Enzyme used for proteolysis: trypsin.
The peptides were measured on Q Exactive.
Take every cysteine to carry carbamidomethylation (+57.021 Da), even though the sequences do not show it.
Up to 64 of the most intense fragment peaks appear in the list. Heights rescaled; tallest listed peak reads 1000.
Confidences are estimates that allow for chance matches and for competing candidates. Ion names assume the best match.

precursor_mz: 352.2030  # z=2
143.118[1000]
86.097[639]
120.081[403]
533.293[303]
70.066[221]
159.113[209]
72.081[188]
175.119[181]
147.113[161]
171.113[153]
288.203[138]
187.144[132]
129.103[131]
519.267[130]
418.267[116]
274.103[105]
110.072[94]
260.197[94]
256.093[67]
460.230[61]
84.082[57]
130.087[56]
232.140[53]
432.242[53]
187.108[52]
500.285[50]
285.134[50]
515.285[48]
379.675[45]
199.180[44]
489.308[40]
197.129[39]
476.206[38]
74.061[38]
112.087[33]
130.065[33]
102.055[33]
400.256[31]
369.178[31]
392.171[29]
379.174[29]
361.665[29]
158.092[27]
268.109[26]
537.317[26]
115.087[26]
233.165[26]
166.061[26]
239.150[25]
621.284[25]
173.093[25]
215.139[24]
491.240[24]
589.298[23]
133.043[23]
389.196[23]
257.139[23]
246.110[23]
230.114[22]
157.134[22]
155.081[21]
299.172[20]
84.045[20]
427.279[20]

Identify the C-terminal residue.
Residue: lysine (K).

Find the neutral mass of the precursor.
By the relation M = (m/z − 1.00728) × 2, M is 702.391 Da.

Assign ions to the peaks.
143.118 [a2]; 86.097 [imm L/I]; 533.293 [y5]; 147.113 [y1]; 171.113 [b2]; 187.144 [internal TL-CO]; 129.103 [y1-H2O]; 418.267 [y4]; 274.103 [internal DGT]; 260.197 [y2]; 256.093 [internal DGT-H2O]; 84.082 [imm K-NH3]; 130.087 [y1-NH3]; 515.285 [y5-H2O]; 197.129 [internal TL-H2O]; 74.061 [imm T]; 400.256 [y4-H2O]; 215.139 [internal TL]

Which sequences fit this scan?
  GLDGTLK (confidence 0.85)

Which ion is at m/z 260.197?
Peak at m/z 260.197, assigned y2: the last 2 residues (LK), charge 1+.